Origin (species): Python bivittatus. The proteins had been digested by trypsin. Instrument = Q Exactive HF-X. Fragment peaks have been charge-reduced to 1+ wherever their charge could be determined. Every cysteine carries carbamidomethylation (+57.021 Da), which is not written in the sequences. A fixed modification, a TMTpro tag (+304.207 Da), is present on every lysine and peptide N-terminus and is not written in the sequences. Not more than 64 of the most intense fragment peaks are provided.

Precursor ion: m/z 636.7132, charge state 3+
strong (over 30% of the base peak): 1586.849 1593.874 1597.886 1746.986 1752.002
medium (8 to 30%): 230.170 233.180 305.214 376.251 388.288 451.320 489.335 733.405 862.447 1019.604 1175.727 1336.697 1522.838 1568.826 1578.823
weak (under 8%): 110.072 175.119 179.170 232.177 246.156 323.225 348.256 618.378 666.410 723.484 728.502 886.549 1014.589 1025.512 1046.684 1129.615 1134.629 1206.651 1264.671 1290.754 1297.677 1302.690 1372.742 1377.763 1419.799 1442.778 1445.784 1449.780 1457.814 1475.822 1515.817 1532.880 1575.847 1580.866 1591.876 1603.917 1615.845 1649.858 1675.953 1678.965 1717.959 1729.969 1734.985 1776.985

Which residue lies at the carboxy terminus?
It is lysine (K).

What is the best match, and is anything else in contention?
AIEDEYKK (99%)

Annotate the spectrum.
* 451.320 = y1
* 376.251 = b1
* 305.214 = cleaved tag
* 733.405 = b4
* 1175.727 = y4
* 862.447 = b5
* 489.335 = b2
* 618.378 = b3
* 1419.799 = y6
* 1025.512 = b6
* 1290.754 = y5
* 1532.880 = y7
* 1046.684 = y3
* 348.256 = a1
* 1457.814 = b7

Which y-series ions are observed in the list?
y1, y3, y4, y5, y6 and y7.